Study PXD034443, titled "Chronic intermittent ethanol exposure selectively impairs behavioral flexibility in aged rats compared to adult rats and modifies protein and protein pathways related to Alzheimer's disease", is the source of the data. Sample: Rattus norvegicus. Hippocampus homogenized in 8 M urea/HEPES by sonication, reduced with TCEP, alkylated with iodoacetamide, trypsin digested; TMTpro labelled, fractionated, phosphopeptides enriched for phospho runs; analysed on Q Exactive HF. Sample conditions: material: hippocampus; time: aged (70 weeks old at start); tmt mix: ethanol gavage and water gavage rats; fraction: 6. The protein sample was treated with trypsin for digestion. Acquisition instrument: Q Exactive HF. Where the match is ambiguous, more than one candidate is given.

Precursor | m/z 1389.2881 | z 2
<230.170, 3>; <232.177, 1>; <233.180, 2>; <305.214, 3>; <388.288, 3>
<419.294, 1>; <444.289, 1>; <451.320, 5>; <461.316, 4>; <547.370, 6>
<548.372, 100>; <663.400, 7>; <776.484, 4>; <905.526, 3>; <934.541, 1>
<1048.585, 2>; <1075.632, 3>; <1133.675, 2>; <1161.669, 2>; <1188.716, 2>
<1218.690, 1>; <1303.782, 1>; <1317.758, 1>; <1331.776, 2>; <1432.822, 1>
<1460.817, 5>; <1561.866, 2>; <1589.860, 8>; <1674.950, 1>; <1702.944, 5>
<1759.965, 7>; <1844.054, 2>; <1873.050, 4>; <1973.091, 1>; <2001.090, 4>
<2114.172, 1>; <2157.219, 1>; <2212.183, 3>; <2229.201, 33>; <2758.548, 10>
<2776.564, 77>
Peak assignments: y1 +K[TMTpro] (451.32) | y2 +P (548.37) | y3 +D (663.40) | y4 +L (776.48) | y5 +E (905.53) | y7 +GI (1075.63) | y8 +L (1188.72) | y9 +E (1317.76) | b1 +[TMTpro]-R (461.32) | b5 (934.54) | b6 +N (1048.59) | b7 +L (1161.67) | b8 +G (1218.69) | b9 +L (1331.78) | b10 +E (1460.82) | b11 +E (1589.86) | b12 +L (1702.94) | b13 +G (1759.97) | b14 +I (1873.05) | b17-18 (2212.18) | a7 (1133.68) | a9 (1303.78) | a10 (1432.82) | a11 (1561.87) | a12 (1674.95) | cleaved tag (305.21)
Top candidate: [TMTpro]-RPFTQNLGLEELGIELDPK[TMTpro]
Chance of being right: 99%
Elemental formula: C113[13C]14H207N27[15N]4O37
Precursor error: -0.1 ppm
Share of listed intensity explained: 55%
Protein: Dihydrolipoyl dehydrogenase, mitochondrial (Dld, Q6P6R2)
Residues: 316-334
Protein's organism: Rattus norvegicus